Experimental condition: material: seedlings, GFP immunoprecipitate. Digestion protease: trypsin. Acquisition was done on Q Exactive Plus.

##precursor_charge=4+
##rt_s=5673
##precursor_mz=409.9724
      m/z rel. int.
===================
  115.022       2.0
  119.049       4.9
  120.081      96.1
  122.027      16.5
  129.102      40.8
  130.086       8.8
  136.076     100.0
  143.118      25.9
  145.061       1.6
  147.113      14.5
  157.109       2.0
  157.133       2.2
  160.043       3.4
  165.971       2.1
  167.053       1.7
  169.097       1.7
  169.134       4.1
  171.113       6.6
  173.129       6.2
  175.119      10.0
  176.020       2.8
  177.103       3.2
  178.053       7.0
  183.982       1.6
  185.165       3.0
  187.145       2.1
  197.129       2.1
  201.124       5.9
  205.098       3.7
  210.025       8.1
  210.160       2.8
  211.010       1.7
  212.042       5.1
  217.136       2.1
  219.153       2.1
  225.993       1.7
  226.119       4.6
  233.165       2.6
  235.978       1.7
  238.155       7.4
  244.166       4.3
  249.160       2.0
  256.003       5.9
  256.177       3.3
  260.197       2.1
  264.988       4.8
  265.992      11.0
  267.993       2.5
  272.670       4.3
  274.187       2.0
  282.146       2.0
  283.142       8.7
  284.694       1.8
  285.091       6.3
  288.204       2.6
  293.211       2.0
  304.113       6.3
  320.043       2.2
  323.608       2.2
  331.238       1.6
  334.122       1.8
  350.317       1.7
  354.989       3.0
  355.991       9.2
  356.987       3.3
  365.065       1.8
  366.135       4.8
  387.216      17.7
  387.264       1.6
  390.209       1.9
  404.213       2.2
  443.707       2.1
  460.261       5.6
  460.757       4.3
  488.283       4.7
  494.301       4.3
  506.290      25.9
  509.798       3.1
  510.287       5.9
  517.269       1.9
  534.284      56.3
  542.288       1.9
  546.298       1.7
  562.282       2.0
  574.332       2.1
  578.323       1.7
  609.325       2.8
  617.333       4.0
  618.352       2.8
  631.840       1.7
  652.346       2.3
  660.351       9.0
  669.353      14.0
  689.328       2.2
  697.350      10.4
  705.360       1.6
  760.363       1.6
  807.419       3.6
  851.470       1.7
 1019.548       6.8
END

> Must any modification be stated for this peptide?
The answer is no.

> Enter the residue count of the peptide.
Its length is 15 residues.

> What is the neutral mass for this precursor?
1635.860 Da; that is (m/z − 1.00728) times 4.

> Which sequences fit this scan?
FGLGDKPANKDYALK, probability 0.99

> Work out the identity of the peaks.
ion	m/z
y(1) +K	147.11
y(2) +L	260.20
y(3) +A	331.24
y(4) +Y	494.30
y(5) +D	609.33
y(7) +NK	851.47
y(9) +PA	1019.55
y(9)^2	510.29
y(10)^2 +K	574.33
y(11)^2 +D	631.84
y(12)^2 +G	660.35
b(2) +FG	205.10
y(1)-H2O	129.10
y(1)-NH3	130.09
a(2)	177.10
precursor^3	546.30
internal PAN	283.14
internal PANKDY	689.33
immonium F	120.08
immonium Y	136.08

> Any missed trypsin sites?
1 missed: after K10.

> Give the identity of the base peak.
The peak at m/z 136.076 comes from immonium Y, that is, the immonium ion of tyrosine.